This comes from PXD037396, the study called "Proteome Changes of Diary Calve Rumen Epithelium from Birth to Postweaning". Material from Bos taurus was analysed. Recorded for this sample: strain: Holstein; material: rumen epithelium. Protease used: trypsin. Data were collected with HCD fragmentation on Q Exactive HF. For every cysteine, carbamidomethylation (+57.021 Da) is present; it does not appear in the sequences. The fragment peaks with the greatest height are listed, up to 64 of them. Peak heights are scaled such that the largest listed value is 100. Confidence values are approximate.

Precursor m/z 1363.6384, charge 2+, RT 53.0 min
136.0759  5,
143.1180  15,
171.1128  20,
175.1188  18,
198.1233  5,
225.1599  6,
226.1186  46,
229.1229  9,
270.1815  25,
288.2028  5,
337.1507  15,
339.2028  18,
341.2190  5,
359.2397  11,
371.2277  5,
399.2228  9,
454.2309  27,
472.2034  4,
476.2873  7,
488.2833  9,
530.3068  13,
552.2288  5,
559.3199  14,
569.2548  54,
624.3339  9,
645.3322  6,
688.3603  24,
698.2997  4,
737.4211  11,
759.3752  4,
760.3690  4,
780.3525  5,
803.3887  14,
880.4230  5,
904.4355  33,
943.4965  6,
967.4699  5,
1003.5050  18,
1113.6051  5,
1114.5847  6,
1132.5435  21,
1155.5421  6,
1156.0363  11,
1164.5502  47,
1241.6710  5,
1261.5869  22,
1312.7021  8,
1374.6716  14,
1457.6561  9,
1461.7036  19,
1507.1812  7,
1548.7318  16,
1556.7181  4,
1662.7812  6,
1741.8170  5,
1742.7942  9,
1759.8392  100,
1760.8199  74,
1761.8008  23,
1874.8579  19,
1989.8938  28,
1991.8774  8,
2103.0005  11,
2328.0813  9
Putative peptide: GLVEPQIDDPNSSLEEVTDEAEAIR (prob. 90%)
PTMs: none | Elemental formula: C114H184N30O47 | Calculated mass: 2725.2930 Da | Cleavages seen: 22 of 24 | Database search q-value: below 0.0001 | From protein: ENDOD1 protein (ENDOD1, A7YY77) | Observed mass: 2725.262 Da | Order not shown by the fragments: G1-L2, P5-Q6
Annotated peaks: 1759.8392 (y16), 569.2548 (internal-PQIDD), 1164.5502 (y21++), 226.1186 (internal-PQ), 904.4355 (y8), 1989.8938 (y18), 454.2309 (internal-VEPQ), 270.1815 (b3), 688.3603 (y6), 1261.5869 (y11), 1132.5435 (y10), 171.1128 (b2), 1874.8579 (y17), 1461.7036 (y13), 175.1188 (y1), 339.2028 (internal-PQI), 1003.5050 (y9), 1548.7318 (y14), 143.1180 (a2), 1374.6716 (y12), 803.3887 (y7), 559.3199 (y5), 359.2397 (y3), 1156.0363 (y21-NH3++), 737.4211 (b7), 1742.7942 (y16-NH3), 399.2228 (b4), 2328.0813 (y21), 624.3339 (b6), 488.2833 (y4), 1662.7812 (y15), 1155.5421 (y21-H2O++), 288.2028 (y2), 198.1233 (internal-PQ-CO), 967.4699 (b9), 371.2277 (a4), 1741.8170 (y16-H2O), 880.4230 (y16++), 472.2034 (internal-QIDD)